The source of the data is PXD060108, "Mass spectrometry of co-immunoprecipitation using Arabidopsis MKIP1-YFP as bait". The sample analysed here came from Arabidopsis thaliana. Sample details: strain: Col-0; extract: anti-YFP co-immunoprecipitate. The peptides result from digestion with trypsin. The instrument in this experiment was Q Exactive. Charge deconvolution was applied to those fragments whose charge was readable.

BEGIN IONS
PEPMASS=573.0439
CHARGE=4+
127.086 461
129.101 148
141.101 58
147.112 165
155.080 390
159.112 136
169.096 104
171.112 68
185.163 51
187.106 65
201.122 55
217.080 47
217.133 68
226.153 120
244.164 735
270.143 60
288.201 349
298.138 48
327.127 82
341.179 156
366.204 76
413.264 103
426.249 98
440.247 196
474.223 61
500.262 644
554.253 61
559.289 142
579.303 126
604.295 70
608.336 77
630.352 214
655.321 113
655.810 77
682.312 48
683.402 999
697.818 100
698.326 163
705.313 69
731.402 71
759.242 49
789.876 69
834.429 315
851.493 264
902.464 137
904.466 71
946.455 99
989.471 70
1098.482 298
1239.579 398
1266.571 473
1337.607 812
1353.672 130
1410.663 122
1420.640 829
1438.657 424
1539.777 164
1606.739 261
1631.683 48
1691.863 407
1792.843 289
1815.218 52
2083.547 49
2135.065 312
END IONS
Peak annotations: none
Peptide call: unassigned
Measured neutral mass: 2288.146 Da